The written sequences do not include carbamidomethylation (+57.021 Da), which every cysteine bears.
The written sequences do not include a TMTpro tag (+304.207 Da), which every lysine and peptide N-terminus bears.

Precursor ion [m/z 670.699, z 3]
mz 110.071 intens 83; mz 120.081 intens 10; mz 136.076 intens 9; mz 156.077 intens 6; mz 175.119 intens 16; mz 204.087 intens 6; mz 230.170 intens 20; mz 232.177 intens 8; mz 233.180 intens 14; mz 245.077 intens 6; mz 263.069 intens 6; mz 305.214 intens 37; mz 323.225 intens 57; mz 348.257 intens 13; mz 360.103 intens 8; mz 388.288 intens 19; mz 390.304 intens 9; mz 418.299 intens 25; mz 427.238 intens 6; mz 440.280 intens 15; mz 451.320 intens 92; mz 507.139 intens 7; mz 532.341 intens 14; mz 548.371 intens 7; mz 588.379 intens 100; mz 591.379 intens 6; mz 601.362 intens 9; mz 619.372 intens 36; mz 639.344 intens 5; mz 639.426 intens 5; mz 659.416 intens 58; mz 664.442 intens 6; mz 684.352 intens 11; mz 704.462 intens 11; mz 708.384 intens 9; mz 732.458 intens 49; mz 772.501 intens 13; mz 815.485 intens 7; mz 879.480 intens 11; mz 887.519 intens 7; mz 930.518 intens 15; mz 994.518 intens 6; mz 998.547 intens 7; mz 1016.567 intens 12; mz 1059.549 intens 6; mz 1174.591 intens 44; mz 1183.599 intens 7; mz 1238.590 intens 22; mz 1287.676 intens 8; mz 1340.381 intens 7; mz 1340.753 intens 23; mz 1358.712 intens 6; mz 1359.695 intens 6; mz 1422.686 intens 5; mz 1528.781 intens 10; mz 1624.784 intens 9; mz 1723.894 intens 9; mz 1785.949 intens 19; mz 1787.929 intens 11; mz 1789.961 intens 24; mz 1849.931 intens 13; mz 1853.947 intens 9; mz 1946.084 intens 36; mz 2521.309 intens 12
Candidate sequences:
1) INSLM(ox)DEDIAHK (confidence 99%)
Mods: oxidation on M5; Formula: C74[13C]14H146N18[15N]4O28S; Monoisotopic mass: 2009.0749 Da; Bonds covered: 10 of 11; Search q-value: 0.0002; Source protein: Glutamate receptor ionotropic, delta-1 (Grid1, Q62640); Location: 880-891; Organism: Rattus norvegicus; Observed mass: 2009.075 Da; Order not shown by the fragments: M5-D6
Peak identities: 451.32 (y1), 588.38 (y2), 659.42 (y3), 772.50 (y4), 887.52 (y5), 1016.57 (y6), 418.30 (b1), 532.34 (b2), 619.37 (b3), 732.46 (b4), 994.52 (b6), 1238.59 (b8), 601.36 (b3-H2O), 930.52 (b6-CH4SO), 1174.59 (b8-CH4SO), 1287.68 (b9-CH4SO), 1358.71 (b10-CH4SO), 390.30 (a1), 591.38 (a3), 704.46 (a4), 245.08 (int(DE)), 263.07 (int(M(ox)D)), 360.10 (int(DED)), 507.14 (int(M(ox)DED)), 110.07 (imm H), 305.21 (whole tag)

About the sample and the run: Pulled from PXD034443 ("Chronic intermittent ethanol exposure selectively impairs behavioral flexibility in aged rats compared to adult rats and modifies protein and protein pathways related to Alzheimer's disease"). Source organism: Rattus norvegicus. Sample details: material: hippocampus; time: aged (70 weeks old at start); tmt mix: ethanol gavage and water gavage rats; fraction: 22. The digesting enzyme was trypsin. Measured on Q Exactive HF.